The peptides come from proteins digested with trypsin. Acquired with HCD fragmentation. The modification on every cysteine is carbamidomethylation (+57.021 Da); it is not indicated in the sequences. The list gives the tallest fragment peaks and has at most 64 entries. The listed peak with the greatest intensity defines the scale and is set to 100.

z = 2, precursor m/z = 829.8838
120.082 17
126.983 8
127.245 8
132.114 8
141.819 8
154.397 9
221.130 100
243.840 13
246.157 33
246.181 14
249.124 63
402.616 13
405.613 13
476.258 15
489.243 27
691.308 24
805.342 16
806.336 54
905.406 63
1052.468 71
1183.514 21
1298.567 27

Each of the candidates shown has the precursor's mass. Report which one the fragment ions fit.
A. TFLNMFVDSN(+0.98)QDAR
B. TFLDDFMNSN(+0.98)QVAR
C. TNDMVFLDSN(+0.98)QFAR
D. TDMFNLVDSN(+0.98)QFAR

A - TFLNMFVDSN(+0.98)QDAR. b and y ions matched: 10 for A, 2 for B, 1 for C and 1 for D.

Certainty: good, 95%
Fragment annotation: F immonium at 120.08, a2 at 221.13, y2 at 246.16, b2 at 249.12, b4 at 476.26, y4 at 489.24, y6 at 691.31, y7 at 806.34, y8 at 905.41, y9 at 1052.47, y10 at 1183.51, b11 at 1298.57